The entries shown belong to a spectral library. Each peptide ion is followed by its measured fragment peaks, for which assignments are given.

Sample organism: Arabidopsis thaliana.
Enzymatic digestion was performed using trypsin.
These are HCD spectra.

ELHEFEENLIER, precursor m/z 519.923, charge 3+
136.066	3	?
136.075	24	?
143.924	3	?
147.113	9	?
173.128	7	?
175.119	35	y1
178.216	80	?
178.236	100	?
180.076	4	?
181.061	5	?
187.960	4	?
199.180	6	?
201.123	5	?
210.034	29	?
214.027	7	?
215.138	5	a2
230.023	5	?
232.039	4	?
240.008	5	?
241.016	7	?
241.988	12	?
242.024	5	?
256.039	10	?
259.997	6	?
269.125	6	?
270.052	5	?
286.015	4	?
286.145	5	?
287.135	4	y2-NH3
289.490	4	?
294.145	10	?
296.071	9	?
298.050	19	?
298.086	6	?
304.162	32	y2
310.176	8	?
311.172	7	?
316.061	7	?
319.030	12	?
328.098	12	?
329.032	70	?
347.043	37	?
356.094	6	?
362.183	10	b3-H2O
364.188	4	?
376.069	6	?
380.195	15	b3
384.087	7	?
394.570	5	?
400.246	4	?
417.246	46	y3
422.489	4	?
422.598	7	?
437.250	9	?
442.891	14	?
457.266	7	?
481.247	4	?
483.236	6	?
491.225	20	b4-H2O
508.289	32	?
509.228	7	?
530.330	18	y4
560.272	10	?
621.372	23	?
627.346	7	y5-NH3
628.332	5	?
638.292	10	b5-H2O
644.375	14	y5
656.304	7	b5
687.309	17	?
734.452	17	?
756.384	5	y6-NH3
757.380	6	?
760.384	11	?
767.341	6	b6-H2O
785.349	7	b6
803.480	18	?
868.414	4	?
Est. probability: 0.99

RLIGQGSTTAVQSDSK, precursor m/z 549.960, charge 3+
136.076	5	?
145.238	2	?
147.112	9	y1
171.774	3	?
172.410	2	?
173.092	3	?
175.071	3	?
175.118	11	?
178.213	2	?
178.227	100	?
185.093	5	?
189.087	4	?
201.123	3	?
203.066	3	?
206.099	2	?
206.125	3	?
217.082	5	?
226.119	5	?
234.145	15	y2
254.116	4	?
262.120	3	?
267.111	3	?
271.175	4	?
272.173	4	?
276.678	3	?
279.285	3	?
284.684	4	b5^2
313.115	3	?
313.194	4	b6^2
317.839	3	?
323.168	3	y6-H2O^2
349.170	4	y3
355.152	4	?
367.192	3	?
375.206	3	?
383.278	7	b3
430.746	4	?
436.206	13	y4
440.302	9	b4
457.327	7	?
484.326	11	?
532.287	13	?
546.253	4	y5-H2O
547.239	14	y5-NH3
564.266	14	y5
568.356	9	b5
597.387	5	a6
625.382	19	b6
643.288	4	?
645.322	9	y6-H2O
658.572	4	?
660.317	4	?
663.334	16	y6
664.328	4	?
684.416	4	a7
686.382	11	?
694.400	4	b7-H2O
712.415	12	b7
718.282	3	?
734.373	13	y7
735.367	5	?
768.335	4	?
785.457	4	?
795.449	6	b8-H2O
835.422	8	y8
874.428	4	?
886.515	4	a9
896.501	5	b9-H2O
914.512	5	b9
949.498	3	?
957.554	4	a10
962.461	9	?
985.549	5	b10
1076.602	3	?
1282.014	3	?
Est. probability: 0.99

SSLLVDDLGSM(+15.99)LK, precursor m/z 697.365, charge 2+
129.102	3	y1-H2O
130.065	2	?
130.086	2	y1-NH3
131.498	1	?
136.075	1	?
147.076	2	a2
147.112	4	y1
157.060	1	b2-H2O
157.133	6	?
171.113	2	?
173.129	2	?
175.071	4	b2
175.118	1	?
178.224	100	?
178.243	4	?
178.251	4	?
185.128	6	?
185.165	4	?
199.107	1	?
199.129	1	?
199.180	4	?
201.123	2	?
212.103	2	?
213.157	2	?
227.176	4	?
234.061	1	?
234.144	4	?
243.133	1	?
260.197	2	y2
270.145	33	b3-H2O
288.155	17	b3
309.153	2	?
312.190	1	?
324.184	2	?
330.130	2	internal-VDD
343.235	3	y3-CH4SO
373.245	3	a4
383.228	2	b4-H2O
401.240	5	b4
407.234	2	y3
430.264	2	y4-CH4SO
443.214	1	internal-LVDD
445.770	1	?
460.319	1	?
487.288	5	y5-CH4SO
494.271	3	y4
505.813	2	?
515.284	1	?
534.270	2	?
551.286	5	y5
553.833	6	?
554.335	14	?
600.371	6	y6-CH4SO
635.238	2	?
647.352	5	y6-NH3
664.373	7	y6
715.400	5	y7-CH4SO
760.434	2	?
761.428	4	?
779.396	5	y7
798.506	4	?
799.504	5	?
812.410	2	?
816.430	2	?
830.425	20	y8-CH4SO
874.525	2	?
894.421	16	y8
929.494	20	y9-CH4SO
931.467	1	?
993.490	16	y9
1009.584	2	?
1010.606	7	?
1011.596	4	?
1042.575	7	y10-CH4SO
1106.602	6	?
1107.640	10	?
Est. probability: 0.99

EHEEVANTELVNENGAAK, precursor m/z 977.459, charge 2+
166.061	6	?
178.140	4	?
178.163	6	?
178.186	9	?
178.216	80	?
178.238	59	?
178.268	10	?
178.292	6	?
178.314	4	?
179.254	4	?
204.075	4	?
218.150	16	y2
221.103	21	?
239.114	8	a2
243.109	4	internal-NGA
244.093	5	internal-NE
249.098	72	b2-H2O
250.079	6	?
259.093	5	internal-EE
267.109	100	b2
289.188	5	y3
327.132	4	?
346.208	16	y4
350.148	5	?
358.163	4	internal-EEV
378.142	45	b3-H2O
396.152	59	b3
398.170	4	?
415.157	6	internal-NENG
424.148	13	?
443.228	5	y5-NH3
458.225	6	internal-NTEL
460.253	31	y5
479.192	11	?
486.193	4	?
495.218	4	internal-HEEV
497.203	6	a4
507.185	70	b4-H2O
511.245	4	?
512.241	5	?
523.218	4	?
525.196	53	b4
529.263	3	?
554.263	3	?
571.288	6	y6-H2O
578.257	16	?
589.295	19	y6
596.264	10	?
606.253	30	b5-H2O
624.264	36	b5
628.328	4	?
667.306	6	a6
677.292	12	b6-H2O
686.318	16	y7-NH3
695.302	19	b6
703.340	61	y7
737.312	5	?
773.329	3	?
785.385	8	y8-NH3
791.324	4	?
802.407	32	y8
809.352	9	b7
824.411	4	?
874.370	5	?
892.387	10	b8-H2O
898.472	4	y9-NH3
910.387	9	b8
912.944	8	y17^2
915.495	20	y9
951.439	4	?
959.952	4	?
968.454	5	precursor-H2O^2
1004.409	4	?
1021.427	10	b9-H2O
1022.416	5	b9-NH3
1039.440	16	b9
1040.430	6	?
1044.532	17	y10
1127.568	4	y11-H2O
1128.580	4	y11-H2O iso1
1134.507	10	b10-H2O
1135.497	7	b10-NH3
1145.585	24	y11
1152.524	18	b10
1233.594	6	?
1234.602	6	?
1242.598	12	y12-NH3
1251.588	10	b11
1252.608	6	?
1259.626	33	y12
1312.665	4	y13-H2O
1313.643	17	y13-NH3
1330.659	56	y13
1412.703	8	y14-NH3
1429.733	23	y14
1541.731	7	?
1558.769	16	y15
1669.786	5	?
1670.799	9	y16-NH3
1687.818	16	y16
Est. probability: 0.99

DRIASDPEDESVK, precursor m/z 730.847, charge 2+
129.102	19	y1-H2O
130.086	12	y1-NH3
147.112	23	y1
147.125	4	?
151.368	3	?
175.119	10	?
178.217	100	?
178.237	77	?
181.098	8	?
199.107	7	?
200.140	9	?
201.122	5	?
217.082	4	internal-ES
228.133	4	?
228.171	3	y2-H2O
245.074	4	?
246.181	11	y2
255.109	9	b2-NH3
270.146	5	?
272.135	4	b2
280.164	9	?
298.177	8	?
304.164	7	?
314.102	5	?
333.214	9	y3
342.130	6	internal-DPE
368.196	5	b3-NH3
388.123	4	?
392.693	3	?
426.274	8	?
444.282	55	?
462.254	7	y4
468.240	4	?
471.170	7	internal-PEDE
488.390	4	?
500.220	6	b9^2
543.291	14	b5
557.372	4	?
567.318	8	?
577.280	5	y5
579.252	4	?
586.331	5	?
658.318	79	b6
673.339	4	y12^2
713.402	5	?
733.401	4	?
797.407	7	?
803.383	29	y7
884.411	17	b8
999.442	31	b9
1128.483	13	b10
1197.504	14	b11-H2O
1215.518	17	b11
1286.579	11	?
Est. probability: 0.99

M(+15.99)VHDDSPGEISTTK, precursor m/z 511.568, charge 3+
129.102	73	y1-H2O
130.086	24	y1-NH3
136.075	13	?
147.113	52	y1
155.081	15	?
173.092	20	?
175.119	17	?
178.229	100	?
185.092	7	?
187.071	7	?
187.144	26	?
187.959	8	?
197.128	11	?
201.086	13	?
201.123	11	?
215.139	22	?
219.114	17	a2
226.155	11	?
230.150	11	y2-H2O
231.097	12	?
232.025	9	?
240.133	7	?
241.082	7	?
244.165	49	?
248.160	35	y2
253.093	21	?
258.145	12	?
259.093	7	?
268.040	6	?
275.616	12	?
276.158	10	?
284.124	23	internal-PGE
294.181	25	?
296.623	9	?
305.136	7	?
310.127	7	?
319.132	13	?
320.171	11	b3-CH4SO
345.087	13	?
349.209	22	y3
361.683	10	?
366.157	7	b3-H2O
368.120	16	internal-HDD
370.689	10	?
383.193	11	?
384.172	17	b3
401.213	28	?
413.123	8	?
416.724	16	y8^2
417.233	7	?
427.158	7	?
430.236	15	?
434.175	9	?
435.199	8	b4-CH4SO
436.240	69	y4
437.143	13	?
455.152	22	internal-HDDS
499.199	11	b4
523.271	9	?
529.308	12	?
539.750	11	?
549.324	43	y5
550.224	10	b5-CH4SO
571.778	12	?
580.289	10	?
582.222	8	?
589.285	19	?
600.345	7	?
605.314	10	?
609.252	7	?
614.223	25	b5
619.254	12	?
622.316	7	?
633.320	26	?
637.261	20	b6-CH4SO
643.318	7	?
669.315	22	?
670.316	22	?
673.260	16	a6
678.365	23	y6
681.402	10	?
683.245	38	b6-H2O
689.325	12	?
701.255	84	b6
709.349	28	?
715.409	10	?
717.378	13	y7-H2O
722.362	10	?
735.388	84	y7
791.344	8	?
802.435	6	?
808.415	26	?
819.418	33	?
832.440	17	y8
834.425	9	?
855.331	19	b8
859.462	22	?
920.387	7	?
984.374	14	b9
1078.488	8	?
Est. probability: 0.99